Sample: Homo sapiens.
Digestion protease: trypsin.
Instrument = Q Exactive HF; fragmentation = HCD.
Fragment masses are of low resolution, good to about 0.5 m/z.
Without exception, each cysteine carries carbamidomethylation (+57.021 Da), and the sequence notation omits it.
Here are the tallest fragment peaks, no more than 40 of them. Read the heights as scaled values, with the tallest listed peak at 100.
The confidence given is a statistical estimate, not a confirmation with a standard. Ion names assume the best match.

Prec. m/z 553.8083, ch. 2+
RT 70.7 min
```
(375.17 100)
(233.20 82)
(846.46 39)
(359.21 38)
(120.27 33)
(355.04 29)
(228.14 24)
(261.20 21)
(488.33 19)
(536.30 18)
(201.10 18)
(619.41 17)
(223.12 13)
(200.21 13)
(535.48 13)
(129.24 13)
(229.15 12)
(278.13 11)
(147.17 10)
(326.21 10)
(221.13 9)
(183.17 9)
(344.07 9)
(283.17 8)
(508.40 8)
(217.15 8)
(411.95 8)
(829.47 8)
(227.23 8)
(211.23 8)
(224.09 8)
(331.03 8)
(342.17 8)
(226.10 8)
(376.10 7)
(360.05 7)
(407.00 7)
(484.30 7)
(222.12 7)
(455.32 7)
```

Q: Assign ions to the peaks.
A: 147.17: y1; 278.13: y2; 619.41: y5; 846.46: y7; 261.20: b2; 829.47: b7; 233.20: a2; 375.17: y3 or b3; 488.33: y4 or b4

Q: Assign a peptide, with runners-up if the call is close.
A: FINLMLPMK
Match confidence: 0.99
Alternative assignments: n/a